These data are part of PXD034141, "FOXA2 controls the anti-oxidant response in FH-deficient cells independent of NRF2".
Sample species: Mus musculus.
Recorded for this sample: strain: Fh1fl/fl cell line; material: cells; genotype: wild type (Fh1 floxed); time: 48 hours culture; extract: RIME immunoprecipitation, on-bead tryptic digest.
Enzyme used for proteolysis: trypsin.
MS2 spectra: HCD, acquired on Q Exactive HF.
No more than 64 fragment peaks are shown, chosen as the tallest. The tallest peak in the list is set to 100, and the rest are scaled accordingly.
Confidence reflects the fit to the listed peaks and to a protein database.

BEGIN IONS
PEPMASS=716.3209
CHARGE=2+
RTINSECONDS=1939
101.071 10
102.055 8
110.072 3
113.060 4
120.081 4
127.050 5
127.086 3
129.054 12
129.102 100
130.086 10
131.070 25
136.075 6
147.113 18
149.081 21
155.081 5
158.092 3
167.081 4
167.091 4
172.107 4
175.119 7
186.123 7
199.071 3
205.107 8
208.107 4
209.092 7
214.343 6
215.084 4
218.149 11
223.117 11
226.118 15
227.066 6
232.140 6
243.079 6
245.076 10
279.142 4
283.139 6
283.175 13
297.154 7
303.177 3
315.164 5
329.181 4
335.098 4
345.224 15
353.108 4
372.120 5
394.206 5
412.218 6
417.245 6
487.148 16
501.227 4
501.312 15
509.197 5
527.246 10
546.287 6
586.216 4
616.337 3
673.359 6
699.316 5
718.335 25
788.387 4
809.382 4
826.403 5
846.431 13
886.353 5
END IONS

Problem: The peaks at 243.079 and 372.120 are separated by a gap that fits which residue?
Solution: The spacing of 129.041 matches glutamate (E), whose residue mass is 129.043.

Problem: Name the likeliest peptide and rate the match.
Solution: [-17.0265]-QMEDVKGDEAQAK - 99%

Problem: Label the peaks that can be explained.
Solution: y1 147.113, y2 218.149, y4 417.245, y5 546.287, y7 718.335, y8 846.431, b2 243.079, b3 372.120, b4 487.148, b5 586.216, b8 886.353, y1-H2O 129.102, y1-NH3 130.086, y3-NH3 329.181, a2 215.084, Imm-Q 101.071, Imm-E 102.055

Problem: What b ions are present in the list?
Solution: b2, b3, b4, b5 and b8.